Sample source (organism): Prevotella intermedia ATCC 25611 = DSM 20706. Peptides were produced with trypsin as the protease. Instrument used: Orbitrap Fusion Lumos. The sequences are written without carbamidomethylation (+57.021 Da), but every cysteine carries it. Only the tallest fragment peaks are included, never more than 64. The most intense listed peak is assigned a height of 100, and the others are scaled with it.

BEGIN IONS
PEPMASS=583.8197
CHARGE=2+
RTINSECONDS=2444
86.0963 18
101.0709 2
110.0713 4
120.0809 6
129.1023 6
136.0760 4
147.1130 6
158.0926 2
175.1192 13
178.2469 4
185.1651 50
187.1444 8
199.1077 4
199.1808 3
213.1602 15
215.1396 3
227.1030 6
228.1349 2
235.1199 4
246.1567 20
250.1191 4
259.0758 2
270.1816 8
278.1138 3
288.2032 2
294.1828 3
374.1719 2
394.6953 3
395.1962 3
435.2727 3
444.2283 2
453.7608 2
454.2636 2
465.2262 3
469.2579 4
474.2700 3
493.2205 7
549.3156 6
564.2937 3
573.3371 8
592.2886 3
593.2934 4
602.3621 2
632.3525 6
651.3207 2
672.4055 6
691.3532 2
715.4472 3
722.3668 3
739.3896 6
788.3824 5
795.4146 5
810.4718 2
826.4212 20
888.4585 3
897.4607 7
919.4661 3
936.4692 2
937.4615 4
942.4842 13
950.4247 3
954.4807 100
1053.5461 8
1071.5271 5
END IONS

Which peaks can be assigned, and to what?
y1 +R = 175.12; y2 +I = 288.20; y3 +F = 435.27; y4 +N = 549.32; y5 +W(kyn) = 739.39; y6 +S = 826.42; y7 +A = 897.46; y8 +G = 954.48; y9 +V = 1053.55; b2 +LV = 213.16; b3 +G = 270.18; y1-NH3 = 158.09; y5-NH3 = 722.37; y8-H2O = 936.47; y8-NH3 = 937.46; a2 = 185.17; internal VGA = 228.13; internal SW(kyn)-CO = 250.12; internal SW(kyn) = 278.11; imm. L/I = 86.10; imm. F = 120.08

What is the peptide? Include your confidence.
LVGASW(kyn)NFIR, 0.90

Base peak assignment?
m/z 954.4807, ion y8, the last 8 residues (GASWNFIR), charge 1+.

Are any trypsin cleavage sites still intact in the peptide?
No site was missed.

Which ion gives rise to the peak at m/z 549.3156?
The peak at m/z 549.3156 is assigned to y4, which represents the last 4 residues (NFIR), charge 1+.

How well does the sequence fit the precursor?
Against the calculated m/z of 583.8195, the error is +0.4 ppm.